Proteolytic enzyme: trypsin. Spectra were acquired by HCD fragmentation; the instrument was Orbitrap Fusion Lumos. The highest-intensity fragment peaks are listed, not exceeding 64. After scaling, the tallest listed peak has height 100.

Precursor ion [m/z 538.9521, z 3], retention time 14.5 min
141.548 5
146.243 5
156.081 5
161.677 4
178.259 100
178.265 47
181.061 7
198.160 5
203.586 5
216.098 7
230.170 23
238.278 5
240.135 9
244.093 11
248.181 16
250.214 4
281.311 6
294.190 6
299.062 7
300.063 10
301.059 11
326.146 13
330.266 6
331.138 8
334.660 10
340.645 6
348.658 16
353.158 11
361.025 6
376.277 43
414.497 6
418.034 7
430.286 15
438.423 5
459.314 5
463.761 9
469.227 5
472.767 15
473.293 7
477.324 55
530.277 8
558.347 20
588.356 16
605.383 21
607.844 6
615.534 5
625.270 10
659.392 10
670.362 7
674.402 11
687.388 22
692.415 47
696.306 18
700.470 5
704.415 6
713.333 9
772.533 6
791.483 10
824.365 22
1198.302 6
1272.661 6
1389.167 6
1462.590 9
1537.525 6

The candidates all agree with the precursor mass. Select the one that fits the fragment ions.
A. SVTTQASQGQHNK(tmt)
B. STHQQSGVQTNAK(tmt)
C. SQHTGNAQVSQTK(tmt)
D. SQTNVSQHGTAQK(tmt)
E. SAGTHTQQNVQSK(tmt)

The answer is C. Ion matches (b and y): 1 for A, 2 for B, 11 for C, 2 for D and 2 for E.

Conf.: secure, 99%
Identified fragments: 216.10 is b2 | 230.17 is whole tag | 294.19 is y3-H2O(2+) | 348.66 is b7(2+) | 353.16 is b3 | 376.28 is y1 | 459.31 is y2-H2O | 477.32 is y2 | 588.36 is y3-NH3 | 605.38 is y3 | 625.27 is b6 | 674.40 is y4-H2O | 692.42 is y4 | 696.31 is b7 | 791.48 is y5 | 824.37 is b8